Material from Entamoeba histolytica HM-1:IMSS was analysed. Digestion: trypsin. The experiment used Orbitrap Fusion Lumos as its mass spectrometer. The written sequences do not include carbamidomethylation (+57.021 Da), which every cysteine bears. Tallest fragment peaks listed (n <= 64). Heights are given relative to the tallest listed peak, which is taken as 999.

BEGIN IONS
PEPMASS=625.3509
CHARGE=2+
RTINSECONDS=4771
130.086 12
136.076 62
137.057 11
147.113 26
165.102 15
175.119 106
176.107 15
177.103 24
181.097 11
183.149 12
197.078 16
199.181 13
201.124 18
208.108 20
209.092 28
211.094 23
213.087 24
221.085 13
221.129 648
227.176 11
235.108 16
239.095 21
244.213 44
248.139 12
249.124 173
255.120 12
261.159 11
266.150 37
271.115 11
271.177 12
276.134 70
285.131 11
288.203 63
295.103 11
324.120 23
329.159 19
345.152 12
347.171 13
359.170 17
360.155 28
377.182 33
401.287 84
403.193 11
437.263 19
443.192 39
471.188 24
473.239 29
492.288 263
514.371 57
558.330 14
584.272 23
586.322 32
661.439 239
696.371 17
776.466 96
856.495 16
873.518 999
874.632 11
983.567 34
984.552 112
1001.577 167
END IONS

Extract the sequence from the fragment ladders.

The neutral mass of the precursor (m/z 625.3509, 2+) is 1248.687 Da.

Here is the y series, read from the C-terminus and starting from water plus a proton (19.018):
y1 175.119: +156.101 = R
y2 288.203: +113.084 = L/I
y3 401.287: +113.084 = L/I
y4 514.371: +113.084 = L/I
y5 661.439: +147.068 = F
y6 776.466: +115.027 = D
y7 873.518: +97.052 = P
y8 1001.577: +128.059 = Q
The gap from the last y ion to the whole peptide (MH+) is 248.12, which corresponds to a gap that fits F + T (order open)

The b ladder begins at 1.007 (a proton) and is read from the N-terminus:
b2 249.124: +248.117 = a gap that fits F + T (order open)
b3 377.182: +128.058 = Q

These steps get as far as [248.117]QPDFLLLR, leaving the gaps open. Mass does not tell L from I, so L stands for either.

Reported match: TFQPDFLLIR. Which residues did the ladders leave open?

248.117: TF, 248.116 by calculation
Its calculated mass is 1248.687 Da, and the precursor gives 1248.687.

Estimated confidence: 0.99
Peak labels: y1 at 175.119 | internal LL-CO at 199.181 | internal PD at 213.087 | a2 at 221.129 | internal LL at 227.176 | internal FQ-CO at 248.139 | b2 at 249.124 | internal FL at 261.159 | y2-NH3 at 271.177 | internal FQ at 276.134 | y2 at 288.203 | b3-H2O at 359.170 | b3-NH3 at 360.155 | b3 at 377.182 | y3 at 401.287 | y7(2+) at 437.263 | internal PDFL at 473.239 | y8-H2O(2+) at 492.288 | y4 at 514.371 | internal PDFLL at 586.322 | y5 at 661.439 | y6 at 776.466 | y7-NH3 at 856.495 | y7 at 873.518 | y8-H2O at 983.567 | y8-NH3 at 984.552 | y8 at 1001.577